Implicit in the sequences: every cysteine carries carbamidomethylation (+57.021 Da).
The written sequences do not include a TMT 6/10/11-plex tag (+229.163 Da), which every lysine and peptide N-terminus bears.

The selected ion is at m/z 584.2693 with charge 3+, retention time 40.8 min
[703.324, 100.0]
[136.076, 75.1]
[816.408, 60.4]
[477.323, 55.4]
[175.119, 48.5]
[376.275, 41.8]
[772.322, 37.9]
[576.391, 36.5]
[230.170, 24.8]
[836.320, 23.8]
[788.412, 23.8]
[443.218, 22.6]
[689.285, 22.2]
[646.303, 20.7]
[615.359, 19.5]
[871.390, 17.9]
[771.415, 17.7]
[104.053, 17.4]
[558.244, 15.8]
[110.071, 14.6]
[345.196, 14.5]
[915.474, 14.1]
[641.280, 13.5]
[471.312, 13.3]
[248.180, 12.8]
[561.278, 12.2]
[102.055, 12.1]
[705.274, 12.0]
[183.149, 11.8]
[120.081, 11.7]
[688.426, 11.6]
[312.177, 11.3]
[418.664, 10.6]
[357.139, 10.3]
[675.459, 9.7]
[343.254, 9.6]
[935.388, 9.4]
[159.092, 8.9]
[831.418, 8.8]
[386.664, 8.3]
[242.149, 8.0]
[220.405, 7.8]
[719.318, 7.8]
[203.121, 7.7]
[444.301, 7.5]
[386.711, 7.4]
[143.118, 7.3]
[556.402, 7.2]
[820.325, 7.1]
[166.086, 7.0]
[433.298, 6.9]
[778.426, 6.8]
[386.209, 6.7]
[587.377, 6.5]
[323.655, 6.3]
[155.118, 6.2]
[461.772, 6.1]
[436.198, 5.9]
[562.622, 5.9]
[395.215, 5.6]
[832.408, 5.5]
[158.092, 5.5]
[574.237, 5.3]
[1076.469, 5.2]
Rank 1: DWDGIVM(+15.99)MDMHR
Posterior probability: 65%
Competing matches: DWDGIVMM(+15.99)DMHR - 35%
Observed mass: 1749.786 Da
What each peak is under the best match:
104.05  Imm-M
110.07  Imm-H
158.09  y1-NH3
159.09  Imm-W
175.12  y1
230.17  intact tag
312.18  y2
345.20  b1
386.66  y6-CH4SO++
418.66  y6++
443.22  y3
558.24  y4
646.30  b3
689.29  y5
703.32  b4
772.32  y6-CH4SO
788.41  a5
816.41  b5
836.32  y6
871.39  y7-CH4SO
915.47  b6
935.39  y7

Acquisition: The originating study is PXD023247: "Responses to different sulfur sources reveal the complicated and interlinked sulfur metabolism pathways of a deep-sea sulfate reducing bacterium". Source species: Oceanidesulfovibrio marinus. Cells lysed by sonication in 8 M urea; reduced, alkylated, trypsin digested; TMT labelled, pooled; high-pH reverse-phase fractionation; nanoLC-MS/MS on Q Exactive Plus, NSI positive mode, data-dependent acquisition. Recorded for this sample: run type: fraction series; strain: CS1; material: cells. The proteins were cleaved with trypsin. Tandem mass spectra were obtained on Q Exactive Plus by means of HCD fragmentation.